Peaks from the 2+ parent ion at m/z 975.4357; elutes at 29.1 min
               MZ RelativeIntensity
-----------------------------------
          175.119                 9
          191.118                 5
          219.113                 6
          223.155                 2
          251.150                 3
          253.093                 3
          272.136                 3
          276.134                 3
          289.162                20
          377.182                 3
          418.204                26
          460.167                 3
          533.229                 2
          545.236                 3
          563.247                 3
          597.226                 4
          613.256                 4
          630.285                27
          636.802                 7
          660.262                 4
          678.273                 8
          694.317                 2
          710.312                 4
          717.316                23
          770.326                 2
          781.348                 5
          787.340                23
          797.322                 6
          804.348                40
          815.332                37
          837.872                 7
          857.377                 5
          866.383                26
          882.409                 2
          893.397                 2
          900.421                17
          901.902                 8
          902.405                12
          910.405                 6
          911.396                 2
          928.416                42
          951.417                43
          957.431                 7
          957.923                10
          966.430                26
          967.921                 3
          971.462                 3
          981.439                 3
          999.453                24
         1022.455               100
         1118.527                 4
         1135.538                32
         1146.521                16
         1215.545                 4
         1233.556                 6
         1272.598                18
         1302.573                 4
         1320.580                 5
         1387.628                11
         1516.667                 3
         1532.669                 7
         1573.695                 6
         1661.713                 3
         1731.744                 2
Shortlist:
- FAGTGEDHIAFSSPDENR 99%
PTMs: none
Formula: C83H120N24O31
Calculated mass: 1948.8551 Da
Error: +0.9 ppm
Backbone bonds with an ion: 17 of 17
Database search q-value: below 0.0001
Protein match: 2',3'-cyclic-nucleotide 2'-phosphodiesterase/3'-nucleotidase (GPY51_09565, A0A6L9JI84)
Observed mass: 1948.857 Da
Order taken from the database: none
Explained peaks: 175.119 y1 | 191.118 a2 | 219.113 b2 | 223.155 int(HI-CO) | 251.150 int(HI) | 253.093 int(DH) | 272.136 y2-NH3 | 276.134 b3 | 289.162 y2 | 377.182 b4 | 418.204 y3 | 533.229 y4 | 545.236 b6-H2O | 563.247 b6 | 613.256 y5-NH3 | 630.285 y5 | 636.802 y11^2+ | 660.262 b7-H2O | 678.273 b7 | 694.317 y12^2+ | 717.316 y6 | 787.340 y14^2+ | 797.322 b8-H2O | 804.348 y7 | 815.332 b8 | 837.872 y15^2+ | 857.377 y16-H2O^2+ | 866.383 y16^2+ | 900.421 a9 | 901.902 y17^2+ | 902.405 y17^2+ 13C | 910.405 b9-H2O | 911.396 b9-H2O 13C | 928.416 b9 | 951.417 y8 | 966.430 prec-H2O^2+ | 971.462 a10 | 981.439 b10-H2O | 999.453 b10 | 1022.455 y9 | 1118.527 a11 | 1135.538 y10 | 1146.521 b11 | 1215.545 b12-H2O | 1233.556 b12 | 1272.598 y11 | 1302.573 b13-H2O | 1320.580 b13 | 1387.628 y12 | 1516.667 y13 | 1532.669 b15 | 1573.695 y14 | 1661.713 b16 | 1731.744 y16

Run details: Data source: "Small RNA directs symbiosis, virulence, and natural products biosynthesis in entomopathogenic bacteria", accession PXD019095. The sample was prepared from Photorhabdus laumondii. enzyme=trypsin. The peptides were measured on Q Exactive.